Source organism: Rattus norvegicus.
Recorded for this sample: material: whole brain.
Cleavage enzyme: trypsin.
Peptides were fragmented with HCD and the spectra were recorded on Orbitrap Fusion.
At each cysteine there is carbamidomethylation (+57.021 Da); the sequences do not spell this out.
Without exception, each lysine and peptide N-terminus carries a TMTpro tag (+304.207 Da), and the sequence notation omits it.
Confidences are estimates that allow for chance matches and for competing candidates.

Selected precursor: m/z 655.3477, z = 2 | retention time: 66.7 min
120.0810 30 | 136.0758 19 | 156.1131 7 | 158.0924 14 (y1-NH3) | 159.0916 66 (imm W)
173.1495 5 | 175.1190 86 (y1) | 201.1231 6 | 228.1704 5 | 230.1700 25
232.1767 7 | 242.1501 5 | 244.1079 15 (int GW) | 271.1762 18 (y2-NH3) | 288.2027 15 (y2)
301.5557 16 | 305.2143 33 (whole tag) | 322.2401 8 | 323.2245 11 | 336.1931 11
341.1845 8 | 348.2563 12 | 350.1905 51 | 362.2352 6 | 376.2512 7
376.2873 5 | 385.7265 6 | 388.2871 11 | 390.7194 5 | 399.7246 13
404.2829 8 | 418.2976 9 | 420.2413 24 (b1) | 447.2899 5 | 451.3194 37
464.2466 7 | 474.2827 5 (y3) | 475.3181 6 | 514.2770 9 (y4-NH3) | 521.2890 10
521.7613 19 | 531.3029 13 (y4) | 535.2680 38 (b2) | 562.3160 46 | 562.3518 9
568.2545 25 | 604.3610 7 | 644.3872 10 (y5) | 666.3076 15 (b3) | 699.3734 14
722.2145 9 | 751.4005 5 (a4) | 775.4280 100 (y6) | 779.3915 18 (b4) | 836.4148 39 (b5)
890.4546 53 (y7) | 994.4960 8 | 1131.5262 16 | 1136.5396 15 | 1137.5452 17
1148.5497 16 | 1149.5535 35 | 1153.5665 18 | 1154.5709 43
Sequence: DDMLGWIR (0.99)
PTMs: only the fixed ones
Formula: C52[13C]7H93N13[15N]2O16S
Theoretical neutral mass: 1308.6821 Da
Error: -1.0 ppm
Matched intensity: 47%
Bonds covered: 7 of 7
Protein: Rho GTPase activating protein 23 (Arhgap23, F1M2D4)
Taxon: Rattus norvegicus
Measured neutral mass: 1308.681 Da
Order not fixed by the main ion series: none